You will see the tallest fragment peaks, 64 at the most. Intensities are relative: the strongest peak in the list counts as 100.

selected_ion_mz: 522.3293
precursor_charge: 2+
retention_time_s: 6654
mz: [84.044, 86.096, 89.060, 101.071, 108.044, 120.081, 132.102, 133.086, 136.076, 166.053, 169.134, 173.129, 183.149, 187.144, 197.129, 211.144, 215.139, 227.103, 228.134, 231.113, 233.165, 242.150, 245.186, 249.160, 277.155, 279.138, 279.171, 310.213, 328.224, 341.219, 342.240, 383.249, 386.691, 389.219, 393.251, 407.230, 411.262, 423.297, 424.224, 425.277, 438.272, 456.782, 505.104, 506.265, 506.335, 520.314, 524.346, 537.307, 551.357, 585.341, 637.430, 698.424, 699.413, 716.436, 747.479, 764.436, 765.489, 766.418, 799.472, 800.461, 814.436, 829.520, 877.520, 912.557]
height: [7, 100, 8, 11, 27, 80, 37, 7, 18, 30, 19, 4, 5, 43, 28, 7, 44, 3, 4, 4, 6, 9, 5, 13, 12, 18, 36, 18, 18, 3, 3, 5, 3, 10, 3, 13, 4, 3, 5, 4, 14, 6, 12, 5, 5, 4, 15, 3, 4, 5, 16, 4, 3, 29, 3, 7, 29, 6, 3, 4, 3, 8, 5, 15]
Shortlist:
* TLLPVIQFL [0.99]
Matched intensity: 70%; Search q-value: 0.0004; Order not fixed by the main ion series: T1-L2
Assignments: 132.10 (y1); 279.17 (y2); 407.23 (y3); 520.31 (y4); 716.44 (y6); 829.52 (y7); 215.14 (b2); 328.22 (b3); 425.28 (b4); 524.35 (b5); 637.43 (b6); 765.49 (b7); 912.56 (b8); 389.22 (y3-H2O); 699.41 (y6-NH3); 197.13 (b2-H2O); 310.21 (b3-H2O); 506.34 (b5-H2O); 747.48 (b7-H2O); 187.14 (a2); 183.15 (internal LP-CO); 211.14 (internal LP); 242.15 (internal IQ); 341.22 (internal VIQ); 423.30 (internal LLPV); 438.27 (internal PVIQ); 585.34 (internal PVIQF); 84.04 (imm Q-NH3); 86.10 (imm L/I); 101.07 (imm Q); 120.08 (imm F)
Likely co-fragmented peptide: YLFLGGILM(ox) (2+, m/z 521.79): 166.05 (y1); 277.16 (b2); 279.14 (y2); 424.22 (b3); 506.27 (y5); 537.31 (b4); 764.44 (b7); 766.42 (y7); 877.52 (b8)

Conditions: The sample originates from Homo sapiens. Recorded for this sample: run type: fraction series; strain: SK-N-MC expressing HLA-A*02:01; material: cells; health: Ewing sarcoma; treatment: interferon gamma; dose: 100 IU/mL; time: 24 h; extract: HLA class I peptides (bb7.2 immunoprecipitation); fraction: 7. These peptides were analyzed without prior protease digestion. Mass spectrometer Orbitrap Fusion, fragmentation HCD.